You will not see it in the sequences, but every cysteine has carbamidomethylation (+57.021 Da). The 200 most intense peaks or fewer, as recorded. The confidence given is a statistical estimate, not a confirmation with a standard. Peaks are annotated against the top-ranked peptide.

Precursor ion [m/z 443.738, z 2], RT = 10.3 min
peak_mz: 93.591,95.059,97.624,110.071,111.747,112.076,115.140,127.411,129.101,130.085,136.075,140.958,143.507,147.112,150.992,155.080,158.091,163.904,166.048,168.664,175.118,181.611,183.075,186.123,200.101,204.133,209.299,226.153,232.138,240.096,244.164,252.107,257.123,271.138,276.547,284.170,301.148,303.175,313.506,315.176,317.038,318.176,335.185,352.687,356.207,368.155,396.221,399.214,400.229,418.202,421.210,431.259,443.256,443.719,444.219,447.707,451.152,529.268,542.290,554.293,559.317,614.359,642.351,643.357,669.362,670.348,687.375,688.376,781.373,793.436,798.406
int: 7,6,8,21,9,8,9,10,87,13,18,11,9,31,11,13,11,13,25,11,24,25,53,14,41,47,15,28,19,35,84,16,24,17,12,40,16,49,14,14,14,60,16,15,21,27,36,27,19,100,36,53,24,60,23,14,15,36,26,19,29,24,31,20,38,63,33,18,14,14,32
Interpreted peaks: 147.112 -> y1+ +K, 204.133 -> y2+ +G, 318.176 -> y3+ +N, 431.259 -> y4+ +L, 559.317 -> y5+ +Q, 687.375 -> y6+ +Q, 200.101 -> b2+ +AQ, 129.101 -> y1-H2O+, 130.085 -> y1-NH3+, 186.123 -> y2-H2O+, 301.148 -> y3-NH3+, 542.290 -> y5-NH3+, 670.348 -> y6-NH3+, 798.406 -> y7-NH3+, 183.075 -> b2-NH3+, 688.376 -> y6+ 13C
ID: AQQQLNGK (secure, 99%)
Mods: none; Formula: C36H63N13O13; Protein: STE20-like serine/threonine-protein kinase (Slk, O54988); Protein positions: 842-849; Species: Mus musculus; Residues the ladder does not order: A1-Q2

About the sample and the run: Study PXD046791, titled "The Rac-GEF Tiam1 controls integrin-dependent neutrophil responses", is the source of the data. Origin (species): Mus musculus. Experimental condition: material: neutrophils; treatment: fMLP; bait GST-Rac1-G15A; extract: GST-Rac1-G15A pull-down, high-pH reversed-phase fractions. Proteolysis was carried out with trypsin. Spectra were recorded on Orbitrap Fusion Lumos using HCD fragmentation.